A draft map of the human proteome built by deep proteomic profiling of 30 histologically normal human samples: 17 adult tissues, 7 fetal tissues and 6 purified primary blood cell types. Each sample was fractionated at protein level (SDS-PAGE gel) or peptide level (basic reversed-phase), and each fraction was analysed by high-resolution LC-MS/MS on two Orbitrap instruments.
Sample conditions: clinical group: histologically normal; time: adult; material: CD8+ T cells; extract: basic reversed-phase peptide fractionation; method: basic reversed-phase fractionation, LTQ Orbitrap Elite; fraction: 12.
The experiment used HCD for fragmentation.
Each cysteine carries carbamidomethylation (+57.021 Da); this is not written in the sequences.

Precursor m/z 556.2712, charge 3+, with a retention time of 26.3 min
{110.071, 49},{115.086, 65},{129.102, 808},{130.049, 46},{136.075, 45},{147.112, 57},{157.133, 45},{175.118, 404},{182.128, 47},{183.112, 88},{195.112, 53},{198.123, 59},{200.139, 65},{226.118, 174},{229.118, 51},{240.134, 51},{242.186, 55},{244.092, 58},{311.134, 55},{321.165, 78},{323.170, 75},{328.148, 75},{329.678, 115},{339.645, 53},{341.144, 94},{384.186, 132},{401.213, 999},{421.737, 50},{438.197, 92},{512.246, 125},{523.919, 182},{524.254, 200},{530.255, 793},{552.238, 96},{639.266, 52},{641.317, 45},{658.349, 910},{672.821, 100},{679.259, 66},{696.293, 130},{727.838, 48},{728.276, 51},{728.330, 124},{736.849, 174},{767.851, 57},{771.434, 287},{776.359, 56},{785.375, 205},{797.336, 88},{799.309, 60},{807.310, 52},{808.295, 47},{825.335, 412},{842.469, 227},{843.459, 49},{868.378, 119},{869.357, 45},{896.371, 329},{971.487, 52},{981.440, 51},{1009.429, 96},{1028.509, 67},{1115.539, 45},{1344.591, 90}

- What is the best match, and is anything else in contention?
  PPQDNSGEALKEPER
Match confidence: 99%

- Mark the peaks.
  175.118,y1
195.112,b2
198.123,internal-PQ-CO
226.118,internal-PQ
242.186,internal-LK
244.092,internal-QD
321.165,y5-NH3(2+)
323.170,b3
329.678,y5(2+)
341.144,internal-PQD
384.186,y3-NH3
401.213,y3
421.737,y7(2+)
438.197,b4
512.246,y4-H2O
523.919,y14(3+)
524.254,y14(3+) isotope
530.255,y4
552.238,b5
639.266,b6
641.317,y5-NH3
658.349,y5
672.821,y12(2+)
679.259,b7-NH3
696.293,b7
727.838,y13-H2O(2+)
728.330,y13-NH3(2+)
736.849,y13(2+)
771.434,y6
785.375,y14(2+)
797.336,a8
825.335,b8
842.469,y7
868.378,a9
896.371,b9